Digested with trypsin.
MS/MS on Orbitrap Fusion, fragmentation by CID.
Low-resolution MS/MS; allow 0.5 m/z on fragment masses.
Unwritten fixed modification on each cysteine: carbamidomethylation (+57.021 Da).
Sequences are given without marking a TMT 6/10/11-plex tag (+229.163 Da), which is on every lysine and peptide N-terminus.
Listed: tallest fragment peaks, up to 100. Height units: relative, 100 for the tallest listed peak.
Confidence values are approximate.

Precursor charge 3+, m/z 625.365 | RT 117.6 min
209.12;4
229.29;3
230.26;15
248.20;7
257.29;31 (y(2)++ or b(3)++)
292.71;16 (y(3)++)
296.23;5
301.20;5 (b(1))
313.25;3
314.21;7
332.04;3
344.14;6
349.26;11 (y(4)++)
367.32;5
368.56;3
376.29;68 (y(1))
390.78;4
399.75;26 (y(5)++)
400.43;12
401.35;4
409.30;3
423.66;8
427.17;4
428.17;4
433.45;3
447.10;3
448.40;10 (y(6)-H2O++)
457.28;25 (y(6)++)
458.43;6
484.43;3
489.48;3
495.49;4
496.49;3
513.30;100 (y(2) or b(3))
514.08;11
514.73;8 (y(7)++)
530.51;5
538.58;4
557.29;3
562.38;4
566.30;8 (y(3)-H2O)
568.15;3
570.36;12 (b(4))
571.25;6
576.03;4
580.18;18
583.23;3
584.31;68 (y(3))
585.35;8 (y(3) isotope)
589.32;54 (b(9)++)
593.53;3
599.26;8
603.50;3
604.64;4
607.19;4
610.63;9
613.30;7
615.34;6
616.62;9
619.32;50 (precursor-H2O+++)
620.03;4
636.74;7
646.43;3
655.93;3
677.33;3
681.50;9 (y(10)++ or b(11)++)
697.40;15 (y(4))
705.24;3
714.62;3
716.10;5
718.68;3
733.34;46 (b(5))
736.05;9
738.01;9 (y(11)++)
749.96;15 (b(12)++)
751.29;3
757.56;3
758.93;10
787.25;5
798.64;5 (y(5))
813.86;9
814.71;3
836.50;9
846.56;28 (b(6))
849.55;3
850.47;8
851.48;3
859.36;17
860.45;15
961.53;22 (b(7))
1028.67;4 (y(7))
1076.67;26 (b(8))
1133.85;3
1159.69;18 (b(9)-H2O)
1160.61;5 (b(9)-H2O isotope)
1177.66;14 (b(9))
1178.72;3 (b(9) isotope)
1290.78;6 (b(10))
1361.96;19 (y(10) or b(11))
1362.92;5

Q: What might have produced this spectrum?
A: AVLGYLDDTLAHK
Confidence in the match: 0.99

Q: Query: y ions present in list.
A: y1, y3, y4, y5, y6, y7 and y11.